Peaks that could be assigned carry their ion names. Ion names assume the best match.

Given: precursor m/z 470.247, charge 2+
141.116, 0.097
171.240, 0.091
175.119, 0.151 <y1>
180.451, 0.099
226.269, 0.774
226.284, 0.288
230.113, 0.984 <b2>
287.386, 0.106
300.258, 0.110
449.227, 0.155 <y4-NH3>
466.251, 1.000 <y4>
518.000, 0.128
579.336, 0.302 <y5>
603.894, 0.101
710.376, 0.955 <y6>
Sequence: TQMIPGHR [very high, 99%]
Modified residues: none | Calculated monoisotopic mass: 938.4756 Da | Explained intensity: 66% | Species: Chlamydomonas reinhardtii | Order not fixed by the main ion series: T1-Q2, P5-H7

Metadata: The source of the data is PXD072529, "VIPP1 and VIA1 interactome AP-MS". The study's record names Synechocystis sp. PCC 6803 and Chlamydomonas reinhardtii. Sample details: extract: co-immunoprecipitation eluate, in-gel trypsin digest. The digestion used trypsin. Spectra were acquired by HCD fragmentation.